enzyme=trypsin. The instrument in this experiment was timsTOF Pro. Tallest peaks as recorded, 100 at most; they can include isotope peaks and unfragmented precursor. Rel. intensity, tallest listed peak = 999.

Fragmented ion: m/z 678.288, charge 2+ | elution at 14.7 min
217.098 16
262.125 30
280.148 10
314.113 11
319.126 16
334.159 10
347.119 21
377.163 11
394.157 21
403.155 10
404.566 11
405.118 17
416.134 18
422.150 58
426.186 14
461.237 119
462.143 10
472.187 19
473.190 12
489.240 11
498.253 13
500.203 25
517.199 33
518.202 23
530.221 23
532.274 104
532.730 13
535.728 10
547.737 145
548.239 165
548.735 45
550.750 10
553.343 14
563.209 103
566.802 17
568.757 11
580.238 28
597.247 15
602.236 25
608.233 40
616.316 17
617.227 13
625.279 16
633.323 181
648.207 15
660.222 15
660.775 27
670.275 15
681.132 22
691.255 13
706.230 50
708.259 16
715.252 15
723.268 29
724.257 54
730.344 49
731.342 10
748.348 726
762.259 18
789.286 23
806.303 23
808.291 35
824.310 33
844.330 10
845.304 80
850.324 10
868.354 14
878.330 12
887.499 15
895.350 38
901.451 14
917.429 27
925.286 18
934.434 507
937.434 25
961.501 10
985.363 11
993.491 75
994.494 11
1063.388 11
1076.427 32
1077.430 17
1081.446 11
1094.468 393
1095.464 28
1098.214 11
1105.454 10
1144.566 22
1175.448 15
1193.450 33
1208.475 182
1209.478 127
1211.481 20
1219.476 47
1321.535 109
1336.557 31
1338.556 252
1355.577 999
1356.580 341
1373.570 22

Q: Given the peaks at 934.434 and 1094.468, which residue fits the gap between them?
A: The observed gap, 160.034, agrees with the residue mass of cysteine (C) with carbamidomethylation, 160.031.

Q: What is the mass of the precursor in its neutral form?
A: 1354.561 Da, calculated as (m/z − 1.00728) × 2.

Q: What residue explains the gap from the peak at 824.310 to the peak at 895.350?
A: The observed gap, 71.040, agrees with the residue mass of alanine (A), 71.037.

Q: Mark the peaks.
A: 262.125: b2; 319.126: C(cam)W-CO internal; 347.119: C(cam)W internal; 394.157: a3; 405.118: b3-NH3; 422.150: b3; 461.237: y4; 532.274: y5; 547.737: y9++; 548.239: y9++ isotope; 580.238: a4; 608.233: b4; 633.323: y6; 706.230: b5-NH3; 723.268: b5; 730.344: y7-H2O; 731.342: y7-H2O isotope; 748.348: y7; 806.303: b6-H2O; 824.310: b6; 878.330: b7-NH3; 895.350: b7; 934.434: y8; 1063.388: b9-NH3; 1094.468: y9; 1095.464: y9 isotope; 1355.577: p; 1356.580: p isotope

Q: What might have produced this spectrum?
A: FNC(cam)WDTAGQEK [almost certain, 99%]